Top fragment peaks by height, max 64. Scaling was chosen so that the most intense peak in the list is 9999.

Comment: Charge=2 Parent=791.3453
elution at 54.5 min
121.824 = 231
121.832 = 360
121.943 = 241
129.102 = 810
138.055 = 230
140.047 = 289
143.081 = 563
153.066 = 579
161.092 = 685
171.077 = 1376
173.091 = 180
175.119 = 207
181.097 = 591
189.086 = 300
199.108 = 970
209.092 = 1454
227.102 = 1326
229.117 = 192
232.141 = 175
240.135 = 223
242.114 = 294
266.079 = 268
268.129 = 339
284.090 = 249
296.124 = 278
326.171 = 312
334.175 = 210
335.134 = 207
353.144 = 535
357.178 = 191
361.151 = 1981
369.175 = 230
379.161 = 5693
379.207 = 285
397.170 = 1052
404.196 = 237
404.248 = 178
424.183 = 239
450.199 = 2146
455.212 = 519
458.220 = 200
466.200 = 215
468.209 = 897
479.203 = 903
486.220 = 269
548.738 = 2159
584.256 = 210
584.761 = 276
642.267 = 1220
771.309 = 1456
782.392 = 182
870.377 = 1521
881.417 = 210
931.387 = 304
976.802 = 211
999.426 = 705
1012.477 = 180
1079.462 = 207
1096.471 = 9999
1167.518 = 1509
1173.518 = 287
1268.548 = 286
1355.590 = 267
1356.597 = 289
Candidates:
- EPSTAPEVEYSC[+57.0215]GR (confidence 0.99)
Neutral mass: 1580.676 Da; Residues the ladder does not order: E1-P2, S11-C12
Peak annotations:
161.092 internal-ST-28
171.077 internal-ST-18
173.091 internal-TA
175.119 y1
189.086 internal-ST
199.108 a2
209.092 b2-18
227.102 b2
229.117 internal-EV
232.141 y2
296.124 b3-18
326.171 internal-PEV
357.178 internal-PSTA
397.170 b4-18
455.212 internal-PEVE
468.209 b5-18
479.203 y4
486.220 b5
548.738 y9^2
584.256 y10^2
584.761 y10^2 M+1
642.267 y5
771.309 y6
870.377 y7
999.426 y8
1096.471 y9
1167.518 y10
1268.548 y11
1355.590 y12
1356.597 y12 M+1

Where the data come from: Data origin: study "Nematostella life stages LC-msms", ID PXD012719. The sample comes from Nematostella vectensis. Cleaved with trypsin. Mass spectrometer: Q Exactive. Fragmentation method: HCD.